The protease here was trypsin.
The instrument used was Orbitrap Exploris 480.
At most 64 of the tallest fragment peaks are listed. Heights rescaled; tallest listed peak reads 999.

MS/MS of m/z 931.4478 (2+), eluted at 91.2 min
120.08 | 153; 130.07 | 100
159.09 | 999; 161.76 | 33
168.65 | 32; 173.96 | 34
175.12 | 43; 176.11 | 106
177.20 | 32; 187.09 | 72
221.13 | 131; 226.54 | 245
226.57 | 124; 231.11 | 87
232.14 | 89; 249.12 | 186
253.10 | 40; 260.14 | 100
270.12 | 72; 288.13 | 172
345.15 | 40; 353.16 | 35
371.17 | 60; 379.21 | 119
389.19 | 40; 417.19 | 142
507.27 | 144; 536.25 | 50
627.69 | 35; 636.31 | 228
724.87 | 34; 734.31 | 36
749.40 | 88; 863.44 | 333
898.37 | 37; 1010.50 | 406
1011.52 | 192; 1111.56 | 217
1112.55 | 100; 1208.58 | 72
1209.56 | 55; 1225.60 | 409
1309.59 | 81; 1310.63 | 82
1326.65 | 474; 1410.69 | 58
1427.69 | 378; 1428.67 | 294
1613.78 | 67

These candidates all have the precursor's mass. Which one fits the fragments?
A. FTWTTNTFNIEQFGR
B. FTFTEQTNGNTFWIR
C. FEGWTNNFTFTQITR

A

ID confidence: 99%
Labelled peaks: 175.12 -> y1, 232.14 -> y2, 379.21 -> y3, 507.27 -> y4, 636.31 -> y5, 749.40 -> y6, 863.44 -> y7, 1010.50 -> y8, 1111.56 -> y9, 1225.60 -> y10, 1326.65 -> y11, 1427.69 -> y12, 1613.78 -> y13, 249.12 -> b2, 536.25 -> b4, 1410.69 -> y12-NH3, 231.11 -> b2-H2O, 417.19 -> b3-H2O, 734.31 -> b6-NH3, 1208.58 -> b10-H2O, 1209.56 -> b10-NH3, 221.13 -> a2, 260.14 -> internal TW-CO, 270.12 -> internal TW-H2O, 288.13 -> internal TW, 120.08 -> Imm-F, 159.09 -> Imm-W